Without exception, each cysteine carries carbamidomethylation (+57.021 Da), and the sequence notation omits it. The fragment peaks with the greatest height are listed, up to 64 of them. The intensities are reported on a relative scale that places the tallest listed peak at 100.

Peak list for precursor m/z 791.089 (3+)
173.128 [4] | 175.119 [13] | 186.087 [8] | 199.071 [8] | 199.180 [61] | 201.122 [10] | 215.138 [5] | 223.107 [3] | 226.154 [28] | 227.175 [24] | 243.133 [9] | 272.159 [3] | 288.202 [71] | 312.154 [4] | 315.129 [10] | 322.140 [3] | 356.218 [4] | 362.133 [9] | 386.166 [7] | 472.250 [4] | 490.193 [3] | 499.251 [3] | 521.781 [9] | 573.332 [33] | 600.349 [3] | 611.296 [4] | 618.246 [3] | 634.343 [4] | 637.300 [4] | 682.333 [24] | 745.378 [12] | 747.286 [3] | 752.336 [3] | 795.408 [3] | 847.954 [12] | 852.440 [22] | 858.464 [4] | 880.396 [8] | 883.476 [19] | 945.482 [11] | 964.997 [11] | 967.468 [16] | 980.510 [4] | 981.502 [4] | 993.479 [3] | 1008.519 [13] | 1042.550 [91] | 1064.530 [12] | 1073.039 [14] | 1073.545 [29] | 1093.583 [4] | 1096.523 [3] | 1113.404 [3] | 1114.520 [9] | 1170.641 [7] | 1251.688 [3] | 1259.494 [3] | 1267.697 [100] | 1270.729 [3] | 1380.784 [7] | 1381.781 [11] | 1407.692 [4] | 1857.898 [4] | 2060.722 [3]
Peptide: LLESYAGQELPKPSLGDLGDLR - secure, 99%
Calculated mass: 2370.2431 Da | Intensity explained: 77% | Protein match: SNX8 (MEDL_64588, A0A8S3VHE9) | Protein's organism: Mytilus edulis
Fragment matches: internal SL-CO 173.128, y1 175.119, internal GQ 186.087, a2 199.180, internal SL 201.122, internal LE-CO 215.138, internal PK 226.154, b2 227.175, internal LE 243.133, y2 288.202, internal GQE 315.129, internal SYA 322.140, b3 356.218, internal AGQE 386.166, y10++ 521.781, y5 573.332, y12++ 634.343, y7 745.378, y16++ 847.954, y8 858.464, y17++ 883.476, y18++ 964.997, y19++ 1008.519, y10 1042.550, y20-NH3++ 1064.530, y20++ 1073.039, y20++ iso1 1073.545, y11 1170.641, y12 1267.697, y13 1380.784, y13 iso1 1381.781

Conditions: Source species: Mytilus edulis. Sample conditions: material: digestive gland mitochondria; extract: phosphoprotein enrichment; treatment: normoxic control. The enzyme used for digestion was trypsin. Instrument of acquisition: Q Exactive.